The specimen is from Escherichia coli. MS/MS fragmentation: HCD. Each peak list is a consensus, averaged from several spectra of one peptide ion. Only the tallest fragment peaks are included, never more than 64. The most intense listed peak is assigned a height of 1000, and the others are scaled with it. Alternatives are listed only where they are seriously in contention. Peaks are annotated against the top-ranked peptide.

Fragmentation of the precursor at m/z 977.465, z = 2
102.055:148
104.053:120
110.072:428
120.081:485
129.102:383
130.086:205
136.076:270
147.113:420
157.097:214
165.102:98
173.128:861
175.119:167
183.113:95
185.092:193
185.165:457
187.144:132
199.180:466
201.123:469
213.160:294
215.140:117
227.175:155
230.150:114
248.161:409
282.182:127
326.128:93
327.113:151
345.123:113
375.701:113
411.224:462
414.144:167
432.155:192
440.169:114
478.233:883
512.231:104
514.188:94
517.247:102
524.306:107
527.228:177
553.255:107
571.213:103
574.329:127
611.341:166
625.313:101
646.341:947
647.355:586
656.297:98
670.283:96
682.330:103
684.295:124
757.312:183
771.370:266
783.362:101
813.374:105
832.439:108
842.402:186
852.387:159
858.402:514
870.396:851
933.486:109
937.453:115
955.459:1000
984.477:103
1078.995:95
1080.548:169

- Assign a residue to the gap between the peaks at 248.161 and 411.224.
  Difference 163.063, in line with tyrosine (Y) (residue mass 163.063).

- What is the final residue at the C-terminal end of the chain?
  K, lysine.

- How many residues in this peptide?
  Residues: 18.

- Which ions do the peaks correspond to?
  y1 +K: 147.113
y2 +T: 248.161
y3 +Y: 411.224
y4 +I: 524.306
y5 +S: 611.341
y6 +C(cam): 771.370
y7 +S: 858.402
y8 +P: 955.459
b2 +IS: 201.123
b6: 625.313
b7 +G: 682.330
y1-H2O: 129.102
y1-NH3: 130.086
y2-H2O: 230.150
y8-H2O: 937.453
b2-H2O: 183.113
b3-H2O: 282.182
a2: 173.128
internal-MGH: 326.128
internal-PSC(cam)-H2O: 327.113
internal-PSC(cam): 345.123
internal-PSC(cam)S: 432.155
imm. M: 104.053
imm. H: 110.072
imm. Y: 136.076

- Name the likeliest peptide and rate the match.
  ISVMGHGM(ox)GIPSC(cam)SIYTK, 0.95

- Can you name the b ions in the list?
  b2, b6 and b7.

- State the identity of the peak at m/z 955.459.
  The identity of the m/z 955.459 peak is y8: the last 8 residues (PSCSIYTK), charge 1+.

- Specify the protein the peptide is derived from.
  Purine nucleoside phosphorylase DeoD-type (deoD, P0ABP8), residues 58 to 75.

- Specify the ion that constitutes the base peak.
  m/z 955.459 represents y8, namely the last 8 residues (PSCSIYTK), charge 1+.